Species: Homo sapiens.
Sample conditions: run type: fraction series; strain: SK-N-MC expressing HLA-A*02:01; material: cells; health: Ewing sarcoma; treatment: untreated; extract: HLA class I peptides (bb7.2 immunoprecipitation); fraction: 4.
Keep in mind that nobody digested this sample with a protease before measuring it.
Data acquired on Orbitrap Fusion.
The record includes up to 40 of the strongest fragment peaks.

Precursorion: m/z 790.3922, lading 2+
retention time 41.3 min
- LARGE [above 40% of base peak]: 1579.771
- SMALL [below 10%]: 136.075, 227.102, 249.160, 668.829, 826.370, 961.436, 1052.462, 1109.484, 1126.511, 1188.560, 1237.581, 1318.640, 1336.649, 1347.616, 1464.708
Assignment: YIYDRDPEGKVQP (near certain, 99%)
PTMs: none; Calculated mass: 1578.7678 Da; Backbone bonds with an ion: 6 of 12; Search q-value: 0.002; Protein's organism: Homo sapiens; Neutral mass: 1578.770 Da; Stretches of unproven order: Y1-D6, P7-E8
Fragment annotation: imm(Y) 136.075, y2-NH3 227.102, a2 249.160, b11²⁺ 668.829, b6 826.370, b8 1052.462, b9 1109.484, b10 1237.581, b11-H2O 1318.640, b11 1336.649, b12 1464.708, prec 1579.771